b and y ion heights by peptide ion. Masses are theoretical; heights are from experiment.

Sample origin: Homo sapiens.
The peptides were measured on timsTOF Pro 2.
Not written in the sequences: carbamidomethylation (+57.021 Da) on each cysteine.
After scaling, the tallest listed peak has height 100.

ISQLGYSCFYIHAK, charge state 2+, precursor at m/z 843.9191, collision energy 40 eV
329.182|100% = b3
355.209|77% = y3
442.266|90% = b4
468.293|74% = y4
631.356|76% = y5
749.383|86% = b7
778.425|77% = y6
938.455|34% = y7
1025.487|70% = y8
1056.482|20% = b9
1188.551|52% = y9
1245.572|50% = y10
1332.629|53% = b11
1358.656|36% = y11
1469.688|41% = b12
1540.725|37% = b13

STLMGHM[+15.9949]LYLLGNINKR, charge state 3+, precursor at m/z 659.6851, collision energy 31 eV
417.257|42% = y3
464.290|63% = y8^2+
530.341|33% = y4
582.283|100% = b10^2+
602.364|63% = y10^2+
644.384|20% = y5
701.405|65% = y6
774.327|50% = b7
814.489|62% = y7
887.411|8% = b8
927.573|28% = y8
1050.475|77% = b9

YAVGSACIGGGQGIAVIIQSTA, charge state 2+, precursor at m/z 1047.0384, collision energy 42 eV
519.277|100% = y5
549.267|80% = b6
632.361|29% = y6
709.297|59% = b7
802.467|99% = y8
822.381|57% = b8
1121.504|58% = b12
1214.674|12% = y13
1271.695|40% = y14
1291.610|85% = b14
1461.715|57% = b16
1574.800|52% = b17

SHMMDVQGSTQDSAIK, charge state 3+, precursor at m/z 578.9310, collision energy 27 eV
331.234|28% = y3
351.141|32% = b6^2+
356.139|45% = b3
381.703|49% = y7^2+
415.170|51% = b7^2+
418.266|20% = y4
425.219|40% = y8^2+
443.681|41% = b8^2+
487.179|26% = b4
487.197|34% = b9^2+
517.759|45% = y10^2+
533.293|11% = y5
602.206|56% = b5
661.352|15% = y6
701.275|90% = b6
762.399|100% = y7
829.333|22% = b7
849.431|28% = y8
886.355|17% = b8
906.453|39% = y9
973.387|22% = b9
1034.511|19% = y10
1074.434|15% = b10

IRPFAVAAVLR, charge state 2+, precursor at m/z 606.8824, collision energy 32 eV
270.192|100% = b2
628.414|76% = y6
684.419|100% = b6
699.451|83% = y7
755.456|31% = b7
943.572|86% = y9
1038.646|70% = b10

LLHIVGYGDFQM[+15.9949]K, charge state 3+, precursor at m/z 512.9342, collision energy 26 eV
364.234|78% = b3
477.318|82% = b4
576.387|84% = b5
633.408|47% = b6
655.814|100% = y11^2+
684.302|47% = y5
741.324|35% = y6
796.472|84% = b7
853.493|55% = b8
904.387|72% = y7
968.520|56% = b9